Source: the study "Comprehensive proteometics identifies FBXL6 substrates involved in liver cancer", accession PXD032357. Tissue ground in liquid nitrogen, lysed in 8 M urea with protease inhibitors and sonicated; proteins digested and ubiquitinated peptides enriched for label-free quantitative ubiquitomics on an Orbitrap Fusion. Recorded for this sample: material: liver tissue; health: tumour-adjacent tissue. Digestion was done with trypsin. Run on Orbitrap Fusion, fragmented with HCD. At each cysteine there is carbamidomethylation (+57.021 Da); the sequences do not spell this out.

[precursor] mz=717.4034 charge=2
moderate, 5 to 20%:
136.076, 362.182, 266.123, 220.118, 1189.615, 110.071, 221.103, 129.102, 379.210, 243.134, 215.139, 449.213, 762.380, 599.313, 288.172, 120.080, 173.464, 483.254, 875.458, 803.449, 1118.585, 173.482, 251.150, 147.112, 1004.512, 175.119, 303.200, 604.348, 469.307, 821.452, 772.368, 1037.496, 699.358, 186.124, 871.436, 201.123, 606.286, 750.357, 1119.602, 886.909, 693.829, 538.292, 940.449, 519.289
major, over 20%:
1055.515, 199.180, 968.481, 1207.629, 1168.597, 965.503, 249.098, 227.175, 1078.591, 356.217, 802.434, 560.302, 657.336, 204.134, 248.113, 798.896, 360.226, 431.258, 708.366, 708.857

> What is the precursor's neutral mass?
1432.792 Da; that is (m/z − 1.00728) times 2.

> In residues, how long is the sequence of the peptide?
Residue count: 12.

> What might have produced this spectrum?
1. LIELYK(gg)EAGVGK, 99%

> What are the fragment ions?
y1-H2O+ = 129.102 | Y immonium = 136.076 | y1+ = 147.112 | y2-H2O+ = 186.124 | a2+ = 199.180 | y2+ = 204.134 | internal IE-CO = 215.139 | b2+ = 227.175 | internal IE = 243.134 | y3+ = 303.200 | b3+ = 356.217 | y4+ = 360.226 | y5+ = 431.258 | b4+ = 469.307 | y8++ = 483.254 | internal LYK(gg) = 519.289 | y6+ = 560.302 | internal YK(gg)EA = 606.286 | y7+ = 802.434 | y8+ = 965.503 | y9+ = 1078.591 | y10-H2O+ = 1189.615 | y10+ = 1207.629

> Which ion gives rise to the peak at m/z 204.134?
The ion y2+ gives the peak at m/z 204.134; it corresponds to the last 2 residues (GK), charge 1+.

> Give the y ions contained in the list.
y1, y2, y3, y4, y5, y6, y7, y8, y9 and y10.

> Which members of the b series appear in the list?
b2, b3 and b4.